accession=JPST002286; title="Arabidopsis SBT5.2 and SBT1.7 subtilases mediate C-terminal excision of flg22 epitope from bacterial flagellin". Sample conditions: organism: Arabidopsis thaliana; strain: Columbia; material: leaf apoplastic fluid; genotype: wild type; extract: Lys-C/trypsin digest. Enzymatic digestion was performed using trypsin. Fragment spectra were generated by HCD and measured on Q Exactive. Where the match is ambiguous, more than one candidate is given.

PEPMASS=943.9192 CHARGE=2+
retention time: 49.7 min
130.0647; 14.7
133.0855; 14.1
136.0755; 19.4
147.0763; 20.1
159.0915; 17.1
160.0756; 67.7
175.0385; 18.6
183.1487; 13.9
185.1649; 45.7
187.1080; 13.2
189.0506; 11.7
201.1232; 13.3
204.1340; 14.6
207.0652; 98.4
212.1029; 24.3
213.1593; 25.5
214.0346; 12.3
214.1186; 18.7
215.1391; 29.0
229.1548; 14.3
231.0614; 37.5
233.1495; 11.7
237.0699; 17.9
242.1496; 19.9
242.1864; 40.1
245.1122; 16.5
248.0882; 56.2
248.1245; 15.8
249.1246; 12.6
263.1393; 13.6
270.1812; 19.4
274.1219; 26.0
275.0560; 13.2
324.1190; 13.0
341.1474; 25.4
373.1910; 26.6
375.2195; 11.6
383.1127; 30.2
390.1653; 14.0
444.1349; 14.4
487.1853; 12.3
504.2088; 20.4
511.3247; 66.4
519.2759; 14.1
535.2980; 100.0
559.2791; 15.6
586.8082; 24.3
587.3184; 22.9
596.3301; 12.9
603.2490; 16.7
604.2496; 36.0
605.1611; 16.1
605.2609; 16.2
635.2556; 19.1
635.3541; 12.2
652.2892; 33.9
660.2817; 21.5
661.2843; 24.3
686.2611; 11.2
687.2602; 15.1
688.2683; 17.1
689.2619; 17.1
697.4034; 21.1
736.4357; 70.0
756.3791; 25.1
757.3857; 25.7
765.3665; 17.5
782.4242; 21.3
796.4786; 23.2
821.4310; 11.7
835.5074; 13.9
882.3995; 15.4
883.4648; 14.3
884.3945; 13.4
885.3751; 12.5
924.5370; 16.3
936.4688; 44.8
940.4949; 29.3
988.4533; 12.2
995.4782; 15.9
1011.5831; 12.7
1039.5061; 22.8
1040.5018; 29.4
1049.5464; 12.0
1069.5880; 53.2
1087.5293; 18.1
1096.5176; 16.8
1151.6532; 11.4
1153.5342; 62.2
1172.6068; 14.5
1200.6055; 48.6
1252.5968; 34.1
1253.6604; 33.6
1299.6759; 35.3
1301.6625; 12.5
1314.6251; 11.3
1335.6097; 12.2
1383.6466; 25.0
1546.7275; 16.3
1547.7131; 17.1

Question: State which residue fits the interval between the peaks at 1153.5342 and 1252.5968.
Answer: That is a gap of 99.0626, so it matches valine (V) (residue mass 99.0684).

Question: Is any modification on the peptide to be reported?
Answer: Yes, namely carbamidomethylation on C15.

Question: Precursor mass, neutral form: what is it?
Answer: That works out to 1885.824 Da: (m/z − 1.00728) × 2.

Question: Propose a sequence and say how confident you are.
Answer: NPEYMVGTTELPGYC[Carbamidomethyl]R, 0.99

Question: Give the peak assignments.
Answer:
| m/z | ion |
|---|---|
| 136.0755 | Y immonium |
| 212.1029 | b2 |
| 324.1190 | b3-NH3 |
| 341.1474 | b3 |
| 487.1853 | b4-NH3 |
| 504.2088 | b4 |
| 635.2556 | b5 |
| 652.2892 | y5 |
| 765.3665 | y6 |
| 995.4782 | y8 |
| 1096.5176 | y9 |
| 1153.5342 | y10 |
| 1252.5968 | y11 |
| 1314.6251 | b12-H2O |
| 1383.6466 | y12 |
| 1546.7275 | y13 |

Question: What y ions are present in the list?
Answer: y5, y6, y8, y9, y10, y11, y12 and y13.

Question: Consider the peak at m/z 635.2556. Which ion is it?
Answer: You are looking at b5 at m/z 635.2556, which corresponds to the first 5 residues (NPEYM), charge 1+.

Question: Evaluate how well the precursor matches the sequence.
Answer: m/z calculated: 943.9242. Resulting error: -5.3 ppm.